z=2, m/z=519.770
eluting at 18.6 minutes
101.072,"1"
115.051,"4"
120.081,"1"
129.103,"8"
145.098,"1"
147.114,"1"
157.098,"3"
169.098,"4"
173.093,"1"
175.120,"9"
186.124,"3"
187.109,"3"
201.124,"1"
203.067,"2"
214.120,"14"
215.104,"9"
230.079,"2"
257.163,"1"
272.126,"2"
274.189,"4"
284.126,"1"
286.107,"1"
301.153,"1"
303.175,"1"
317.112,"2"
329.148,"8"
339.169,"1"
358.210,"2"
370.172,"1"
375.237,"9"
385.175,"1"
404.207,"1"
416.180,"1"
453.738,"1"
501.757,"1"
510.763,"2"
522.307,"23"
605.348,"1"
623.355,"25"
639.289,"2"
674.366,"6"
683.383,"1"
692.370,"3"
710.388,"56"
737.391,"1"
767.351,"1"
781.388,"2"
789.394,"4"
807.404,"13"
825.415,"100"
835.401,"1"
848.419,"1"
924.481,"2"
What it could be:
1. GGVDSTFTVR - high, 99%
PTMs: none; Monoisotopic mass: 1037.5142 Da; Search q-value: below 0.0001; Neutral mass: 1037.525 Da
Ions assigned: {"y1": 175.120, "y2": 274.189, "y3": 375.237, "y4": 522.307, "y5": 623.355, "y6": 710.388, "y7": 825.415, "y8": 924.481, "b2": 115.051, "b3": 214.120, "b4": 329.148, "b5": 416.180, "y2-NH3": 257.163, "y3-NH3": 358.210, "y5-H2O": 605.348, "y5-H2O++": 303.175, "y6-H2O": 692.370, "y7-H2O": 807.404, "y7-H2O++": 404.207, "y8-H2O++": 453.738, "a3": 186.124, "a4": 301.153, "p-H2O++": 510.763, "int. GV-CO": 129.103, "int. GV": 157.098, "int. VD-CO": 187.109, "int. TV": 201.124, "int. DS": 203.067, "int. VD": 215.104, "int. GVD": 272.126, "Imm-F": 120.081}

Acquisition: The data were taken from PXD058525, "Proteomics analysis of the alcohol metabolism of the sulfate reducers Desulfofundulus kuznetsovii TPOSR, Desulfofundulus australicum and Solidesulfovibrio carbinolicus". Conditions of this sample: material: cells; genotype: wild type; treatment: electron donor: ethanol; dose: 20 mM; medium: sulfate basal medium with cobalt and vitamin B12; time: mid-exponential phase. The proteins underwent trypsin digestion. Instrument and fragmentation method: Orbitrap Exploris 480, HCD.